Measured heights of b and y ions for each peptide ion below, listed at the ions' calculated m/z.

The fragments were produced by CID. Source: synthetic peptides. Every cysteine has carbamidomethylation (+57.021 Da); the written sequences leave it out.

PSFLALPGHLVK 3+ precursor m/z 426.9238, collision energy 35
147.113	2	y(1)
185.092	2	b(2)
246.181	2	y(2)
248.666	2	y(4)++
325.703	100	y(6)++
332.160	4	b(3)
359.265	1	y(3)
382.245	5	y(7)++
417.763	3	y(8)++
445.245	5	b(4)
460.753	3	b(9)++
474.305	2	y(9)++
496.324	2	y(4)
516.282	53	b(5)
517.295	22	b(10)++
547.840	6	y(10)++
553.346	8	y(5)
566.829	3	b(11)++
591.356	4	y(11)++
629.366	20	b(6)
650.398	66	y(6)
763.482	1	y(7)
834.520	1	y(8)

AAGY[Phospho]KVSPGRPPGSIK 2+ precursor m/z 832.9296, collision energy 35
404.250	5	y(4)
427.694	3	b(8)++
443.133	11	b(4)
454.769	3	y(9)++
456.205	15	b(9)++
498.285	3	y(10)++
501.303	6	y(5)
534.255	4	b(10)++
547.819	4	y(11)++
571.228	18	b(5)
582.782	2	b(11)++
598.356	40	y(6)
611.867	4	y(12)++
631.308	3	b(12)++
659.819	12	b(13)++
670.296	42	b(6)
703.335	15	b(14)++
733.382	7	y(13)++
754.457	11	y(7)
757.328	43	b(7)
759.877	100	b(15)++
761.893	35	y(14)++
797.411	33	y(15)++
811.478	21	y(8)
854.381	3	b(8)
908.531	78	y(9)
911.402	4	b(9)
995.563	46	y(10)
1067.503	51	b(10)
1094.632	15	y(11)
1164.556	5	b(11)
1222.727	4	y(12)
1261.609	1	b(12)
1318.630	1	b(13)

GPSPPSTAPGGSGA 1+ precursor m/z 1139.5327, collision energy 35
436.219	3	b(5)
445.204	11	y(6)
516.241	6	y(7)
523.251	1	b(6)
617.289	1	y(8)
624.299	4	b(7)
695.336	21	b(8)
801.374	4	y(10)
849.410	3	b(10)
898.427	100	y(11)
906.432	4	b(11)
985.458	8	y(12)
993.464	7	b(12)
1050.485	2	b(13)
1082.511	2	y(13)